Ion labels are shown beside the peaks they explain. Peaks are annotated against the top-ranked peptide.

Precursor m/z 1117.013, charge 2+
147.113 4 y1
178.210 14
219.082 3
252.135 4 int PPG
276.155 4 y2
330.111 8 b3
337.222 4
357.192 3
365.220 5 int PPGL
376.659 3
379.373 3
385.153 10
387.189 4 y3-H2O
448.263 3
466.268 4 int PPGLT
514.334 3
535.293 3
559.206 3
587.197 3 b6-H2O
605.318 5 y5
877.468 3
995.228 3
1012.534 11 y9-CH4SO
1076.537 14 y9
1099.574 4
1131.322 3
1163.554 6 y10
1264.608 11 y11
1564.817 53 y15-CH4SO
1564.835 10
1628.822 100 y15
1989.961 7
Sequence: (pyro)-QMSMGSPPGLTSPLNM(ox)SIEEK
Match confidence: strong, 90%
Other candidates: -
Molecular formula: C93H153N23O34S3
Matched intensity: 74%
Bond coverage: 8 of 20
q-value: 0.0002
Residues the ladder does not order: Q1-S3, M4-S6, P7-L10, P13-M16, S17-E19

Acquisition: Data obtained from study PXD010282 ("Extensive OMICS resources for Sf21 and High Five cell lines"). The study's record names Spodoptera frugiperda and Trichoplusia ni. The sample: strain: High Five; material: cells; extract: tryptic peptides, high pH reversed-phase prefractionated; method: MaxQuant Andromeda peak list, HCD FTMS. Digested with trypsin. Note that fragments of known charge are reported as if singly charged.